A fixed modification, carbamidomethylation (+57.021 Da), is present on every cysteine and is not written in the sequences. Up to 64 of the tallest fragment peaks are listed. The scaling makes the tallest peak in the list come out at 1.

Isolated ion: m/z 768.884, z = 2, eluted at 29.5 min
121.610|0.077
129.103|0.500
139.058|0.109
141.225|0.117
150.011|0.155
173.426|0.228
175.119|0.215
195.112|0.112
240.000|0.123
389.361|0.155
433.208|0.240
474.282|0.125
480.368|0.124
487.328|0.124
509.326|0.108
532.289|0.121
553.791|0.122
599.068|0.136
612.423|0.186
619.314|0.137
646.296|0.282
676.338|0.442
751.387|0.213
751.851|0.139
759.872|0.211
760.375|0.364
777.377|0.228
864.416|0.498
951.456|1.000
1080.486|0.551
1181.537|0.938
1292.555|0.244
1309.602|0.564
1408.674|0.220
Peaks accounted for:
175.119 y1
433.208 y4
532.289 y5
619.314 y6
646.296 y13-H2O++
676.338 y7
759.872 precursor-H2O++
760.375 b7
777.377 y8
864.416 y9
951.456 y10
1080.486 y11
1181.537 y12
1292.555 y13-NH3
1309.602 y13
1408.674 y14
Peptide call: KVQTESSTGSVGSNR
ID confidence: 99%
Formula: C60H105N21O26; Monoisotopic mass: 1535.7540 Da; Matched intensity: 69%; Backbone bonds with an ion: 12 of 14; Source protein: Protein pelota homolog (PELO, Q9BRX2); Position in protein: 46-60; Organism: Homo sapiens; Order not fixed by the main ion series: G12-N14

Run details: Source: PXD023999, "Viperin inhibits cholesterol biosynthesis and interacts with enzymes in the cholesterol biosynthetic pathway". The sample comes from Homo sapiens. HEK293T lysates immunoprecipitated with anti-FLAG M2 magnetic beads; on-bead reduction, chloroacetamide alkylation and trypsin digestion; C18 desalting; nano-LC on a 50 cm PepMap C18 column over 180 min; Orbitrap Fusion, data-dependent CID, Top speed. Conditions of this sample: strain: HEK293T; material: cells; genotype: 3x-FLAG-viperin overexpression; treatment: anti-FLAG pull-down; extract: anti-FLAG immunoprecipitation. Proteolytic enzyme: trypsin. Mass spectrometer Orbitrap Fusion, fragmentation HCD.